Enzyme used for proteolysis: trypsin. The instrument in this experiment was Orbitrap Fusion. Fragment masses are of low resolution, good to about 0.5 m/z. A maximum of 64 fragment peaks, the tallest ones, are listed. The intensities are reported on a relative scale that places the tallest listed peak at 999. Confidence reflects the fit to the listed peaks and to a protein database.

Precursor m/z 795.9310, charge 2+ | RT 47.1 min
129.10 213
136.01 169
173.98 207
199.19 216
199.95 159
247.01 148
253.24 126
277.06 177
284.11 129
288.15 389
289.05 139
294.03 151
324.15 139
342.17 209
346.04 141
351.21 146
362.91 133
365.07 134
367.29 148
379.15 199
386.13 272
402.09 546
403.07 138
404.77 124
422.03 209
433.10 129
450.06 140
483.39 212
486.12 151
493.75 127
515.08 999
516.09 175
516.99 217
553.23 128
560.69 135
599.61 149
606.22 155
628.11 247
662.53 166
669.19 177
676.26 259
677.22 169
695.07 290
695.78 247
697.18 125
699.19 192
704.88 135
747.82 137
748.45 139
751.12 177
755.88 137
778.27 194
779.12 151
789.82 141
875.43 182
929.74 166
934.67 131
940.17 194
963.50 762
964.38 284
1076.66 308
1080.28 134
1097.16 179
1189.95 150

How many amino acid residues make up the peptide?
A total of 14 residues.

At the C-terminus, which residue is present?
Residue: lysine (K).

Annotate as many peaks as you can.
515.08 b4
963.50 y9
402.09 b3
1076.66 y10
964.38 y9 13C
628.11 b5
422.03 y3
173.98 b1
778.27 y7
699.19 b6
277.06 y2-NH3
516.09 b4 13C
294.03 y2
403.07 b3 13C

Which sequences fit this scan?
1. [+42.0106]-MDILLANVSGLQFK (prob. 0.99)

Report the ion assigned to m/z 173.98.
m/z 173.98 is identified as b1, representing the first residue (M), charge 1+.